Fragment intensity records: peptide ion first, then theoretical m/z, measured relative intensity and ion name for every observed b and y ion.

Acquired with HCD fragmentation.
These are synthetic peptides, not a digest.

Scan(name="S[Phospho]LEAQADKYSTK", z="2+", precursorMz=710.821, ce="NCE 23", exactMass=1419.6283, mass=np.array([570.780,627.322,1011.511,506.259,410.132,812.415,626.351,940.473,335.193,281.090,248.160,741.378,147.113,481.169,498.256,609.228,1140.553,1086.450,680.265,1274.530,470.740,1173.482]), intensity=np.array([100.0,82.0,75.0,56.0,53.0,51.0,45.0,43.0,26.0,25.0,21.0,20.0,19.0,19.0,18.0,12.0,9.0,8.0,7.0,7.0,5.0,5.0]), assignment=["y10^2+","y11^2+","y9","y9^2+","b3","y7","y5","y8","y3","b2","y2","y6","y1","b4","y4","b5","y10","b9","b6","b11","y8^2+","b10"])

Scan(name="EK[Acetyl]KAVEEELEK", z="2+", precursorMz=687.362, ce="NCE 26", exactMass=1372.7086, mass=np.array([946.473,1074.568,622.840,875.436,300.155,776.367,537.787,147.113,276.155,647.325,389.239,499.287,518.282,598.356,1227.610,428.250,985.484,1098.568,727.398,493.245,856.441,549.787,614.309]), intensity=np.array([100.0,78.0,69.0,49.0,48.0,43.0,39.0,24.0,21.0,21.0,18.0,18.0,14.0,14.0,10.0,8.0,7.0,7.0,6.0,4.0,4.0,2.0,2.0]), assignment=["y8","y9","y10^2+","y7","b2","y6","y9^2+","y1","y2","y5","y3","b4","y4","b5","b10","b3","b8","b9","b6","b8^2+","b7","b9^2+","b10^2+"])

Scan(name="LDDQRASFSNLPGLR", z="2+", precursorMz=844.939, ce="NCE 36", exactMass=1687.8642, mass=np.array([673.370,730.884,442.277,175.119,1061.574,990.537,1134.517,756.436,903.505,555.361,1247.601,229.118,609.341,628.305,669.404,344.145,345.224,1020.474,1401.676,288.203,472.204,567.762,699.342,786.374,788.397,933.442,1514.760]), intensity=np.array([100.0,30.0,24.0,22.0,20.0,15.0,11.0,9.0,8.0,5.0,5.0,4.0,4.0,4.0,4.0,3.0,2.0,2.0,2.0,1.0,1.0,1.0,1.0,1.0,1.0,1.0,1.0]), assignment=["y12^2+","y13^2+","y4","y1","y10","y9","b10","y7","y8","y5","b11","b2","y11^2+","b5","y6","b3","y3","b9","b13","y2","b4","b10^2+","b6","b7","y14^2+","b8","b14"])

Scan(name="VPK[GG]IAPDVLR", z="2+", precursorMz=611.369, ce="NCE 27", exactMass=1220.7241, mass=np.array([561.835,670.388,783.472,439.266,599.351,513.309,1025.610,552.350,623.388,387.271,197.128,835.467,175.119,1047.620,1122.663]), intensity=np.array([100.0,19.0,18.0,13.0,10.0,9.0,9.0,7.0,6.0,5.0,3.0,3.0,2.0,1.0,1.0]), assignment=["y9^2+","y6","y7","b3","y5","y8^2+","y8","b4","b5","y3","b2","b7","y1","b9","y9"])

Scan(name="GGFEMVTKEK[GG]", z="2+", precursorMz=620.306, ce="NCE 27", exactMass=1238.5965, mass=np.array([619.341,718.409,849.450,978.492,563.284,391.161,518.293,262.119,522.202,261.156,979.455,621.270,390.198,591.795,489.750,722.318,490.231,425.229,1125.561,115.050]), intensity=np.array([100.0,80.0,72.0,27.0,26.0,25.0,25.0,24.0,22.0,18.0,18.0,13.0,12.0,11.0,5.0,5.0,3.0,2.0,2.0,1.0]), assignment=["y4","y5","y6","y7","y8^2+","b4","y3","b3","b5","y1","b9","b6","y2","y9^2+","y7^2+","b7","b9^2+","y6^2+","y8","b2"])

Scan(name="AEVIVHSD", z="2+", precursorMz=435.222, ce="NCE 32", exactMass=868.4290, mass=np.array([358.136,201.087,457.204,570.288,669.357,300.155]), intensity=np.array([100.0,90.0,38.0,32.0,29.0,8.0]), assignment=["y3","b2","y4","y5","y6","b3"])

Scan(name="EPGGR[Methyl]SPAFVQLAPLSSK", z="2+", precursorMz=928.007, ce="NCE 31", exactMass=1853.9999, mass=np.array([531.314,1324.701,863.486,321.177,602.351,570.793,1253.664,1012.521,1140.580,234.145,627.336,662.854,715.435,1534.838,814.960,843.493,913.453,147.113,1257.720,1344.752,434.261,506.764,511.262,854.954,942.562,598.294,711.380,786.449,1089.630,1621.870]), intensity=np.array([100.0,71.0,57.0,26.0,22.0,20.0,17.0,10.0,10.0,9.0,9.0,9.0,9.0,8.0,7.0,6.0,5.0,4.0,4.0,4.0,3.0,2.0,2.0,2.0,2.0,1.0,1.0,1.0,1.0,1.0]), assignment=["y5","b13","y17^2+","y3","y6","b11^2+","b12","b10","b11","y2","b12^2+","b13^2+","y7","b15","y16^2+","y8","b9","y1","y12","y13","y4","b10^2+","b5","b17^2+","y9","b6","b14^2+","y15^2+","y10","b16"])

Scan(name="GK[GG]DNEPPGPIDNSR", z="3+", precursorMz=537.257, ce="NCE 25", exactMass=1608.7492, mass=np.array([476.746,855.432,658.279,351.182,758.379,701.358,428.220,378.170,491.221,909.406,604.305,755.332,376.194,455.207,300.167,329.643,426.696,952.485,415.194,503.733,529.237,379.693]), intensity=np.array([100.0,43.0,42.0,33.0,27.0,26.0,21.0,13.0,12.0,12.0,7.0,7.0,4.0,4.0,3.0,3.0,3.0,3.0,2.0,2.0,2.0,1.0]), assignment=["y9^2+","y8","b5","y6^2+","y7","y6","y8^2+","b6^2+","y4","b8","y5","b6","y3","b8^2+","b2","b5^2+","b7^2+","y9","b3","b9^2+","b4","y7^2+"])

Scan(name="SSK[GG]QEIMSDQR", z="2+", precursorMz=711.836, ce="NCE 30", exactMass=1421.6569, mass=np.array([1006.462,636.277,878.404,303.178,749.361,624.804,505.237,417.209,787.394,674.310,418.204,918.435,545.268,668.320,175.119,1120.494,1248.600,1005.467,175.071]), intensity=np.array([100.0,95.0,90.0,82.0,65.0,57.0,53.0,42.0,19.0,17.0,16.0,14.0,13.0,12.0,9.0,9.0,6.0,4.0,2.0]), assignment=["y8","y5","y7","y2","y6","y9^2+","y4","b3","b6","b5","y3","b7","b4","y10^2+","y1","b9","y9","b8","b2"])

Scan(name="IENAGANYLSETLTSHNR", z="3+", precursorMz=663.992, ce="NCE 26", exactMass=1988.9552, mass=np.array([874.422,781.882,243.134,817.400,938.943,717.852,357.177,1044.507,753.371,614.300,660.831,957.475,428.214,828.432,727.385,1157.591,513.253,289.162,579.299,426.221,522.757,175.119,414.720,556.273,670.315,833.379,1320.654,479.241,485.235]), intensity=np.array([100.0,65.0,40.0,31.0,22.0,18.0,15.0,14.0,10.0,9.0,9.0,8.0,7.0,7.0,6.0,6.0,5.0,4.0,4.0,3.0,3.0,2.0,2.0,2.0,2.0,2.0,2.0,1.0,1.0]), assignment=["y16^2+","y14^2+","b2","y15^2+","y17^2+","y12^2+","b3","y9","y13^2+","y5","y11^2+","y8","b4","y7","y6","y10","y4","y2","y10^2+","y3","y9^2+","y1","y7^2+","b6","b7","b8","y11","y8^2+","b5"])

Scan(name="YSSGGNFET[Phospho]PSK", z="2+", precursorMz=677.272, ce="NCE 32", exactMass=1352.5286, mass=np.array([1103.441,331.198,1016.408,251.103,1190.473,788.323,959.387,147.113,641.254]), intensity=np.array([100.0,84.0,61.0,59.0,55.0,44.0,38.0,32.0,24.0]), assignment=["y10","y3","y9","b2","y11","y6","y8","y1","y5"])